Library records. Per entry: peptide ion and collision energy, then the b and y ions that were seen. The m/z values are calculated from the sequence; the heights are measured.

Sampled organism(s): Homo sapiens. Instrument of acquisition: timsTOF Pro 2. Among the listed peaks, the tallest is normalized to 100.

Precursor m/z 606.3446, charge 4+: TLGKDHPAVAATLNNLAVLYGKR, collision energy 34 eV
360.235 ... 68 (y3)
410.719 ... 18 (b8²⁺)
460.253 ... 7 (b9²⁺)
495.772 ... 32 (b10²⁺)
515.282 ... 13 (b5)
523.299 ... 100 (y4)
531.291 ... 26 (b11²⁺)
581.814 ... 40 (b12²⁺)
636.383 ... 43 (y5)
638.356 ... 56 (b13²⁺)
652.341 ... 25 (b6)
695.378 ... 13 (b14²⁺)
716.917 ... 69 (y13²⁺)
735.451 ... 75 (y6)
752.399 ... 54 (b15²⁺)
806.488 ... 36 (y7)
820.431 ... 25 (b8)
919.572 ... 7 (y8)
990.537 ... 12 (b10)
1033.615 ... 28 (y9)
1061.574 ... 20 (b11)
1147.658 ... 5 (y10)
1162.621 ... 25 (b12)
1260.742 ... 14 (y11)
1275.706 ... 23 (b13)

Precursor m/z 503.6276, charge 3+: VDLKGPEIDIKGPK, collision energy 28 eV
301.187 ... 67 (y3)
429.282 ... 44 (y4)
456.282 ... 21 (b4)
513.303 ... 58 (b5)
527.301 ... 50 (y10²⁺)
542.366 ... 72 (y5)
591.348 ... 76 (y11²⁺)
610.356 ... 21 (b6)
633.359 ... 60 (b12²⁺)
647.890 ... 70 (y12²⁺)
657.393 ... 76 (y6)
705.404 ... 21 (y13²⁺)
739.398 ... 13 (b7)
770.477 ... 9 (y7)
899.520 ... 54 (y8)
996.572 ... 22 (y9)
1053.594 ... 100 (y10)

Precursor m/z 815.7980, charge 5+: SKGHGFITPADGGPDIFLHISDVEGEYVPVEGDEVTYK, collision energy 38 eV
310.176 ... 22 (y2)
410.215 ... 7 (b4)
414.722 ... 18 (b8²⁺)
498.767 ... 19 (b10²⁺)
510.292 ... 39 (y4)
556.280 ... 32 (b11²⁺)
568.777 ... 100 (y10²⁺)
614.305 ... 7 (b6)
618.311 ... 22 (y11²⁺)
639.335 ... 17 (y5)
719.341 ... 49 (b15²⁺)
727.389 ... 18 (b7)
811.383 ... 37 (y7)
828.436 ... 7 (b8)
940.426 ... 18 (y8)
996.526 ... 36 (b10)
1007.960 ... 29 (y18²⁺)
1031.031 ... 37 (b20²⁺)
1039.494 ... 21 (y9)
1111.553 ... 36 (b11)
1132.061 ... 17 (b22²⁺)
1133.031 ... 21 (y20²⁺)
1136.547 ... 23 (y10)
1181.595 ... 8 (b23²⁺)
1225.596 ... 7 (b13)
1246.116 ... 8 (b24²⁺)
1263.108 ... 9 (y22²⁺)
1274.627 ... 26 (b25²⁺)
1339.148 ... 40 (b26²⁺)
1398.679 ... 22 (y12)
1420.680 ... 18 (b27²⁺)

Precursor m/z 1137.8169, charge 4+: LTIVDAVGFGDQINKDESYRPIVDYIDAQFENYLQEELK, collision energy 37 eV
389.239 ... 42 (y3)
518.282 ... 18 (y4)
518.769 ... 100 (y8²⁺)
646.341 ... 36 (y5)
656.825 ... 9 (y10²⁺)
712.424 ... 53 (b7)
756.372 ... 35 (y12²⁺)
759.425 ... 30 (y6)
813.886 ... 37 (y13²⁺)
916.514 ... 35 (b9)
1036.531 ... 29 (y8)
1111.558 ... 41 (b20²⁺)
1165.573 ... 19 (y9)
1266.161 ... 18 (b23²⁺)
1312.642 ... 17 (y10)
1323.674 ... 36 (b24²⁺)
1405.206 ... 8 (b25²⁺)
1431.695 ... 44 (y23²⁺)
1443.748 ... 8 (b14)
1511.738 ... 10 (y12)
1554.780 ... 9 (b28²⁺)
1618.809 ... 31 (b29²⁺)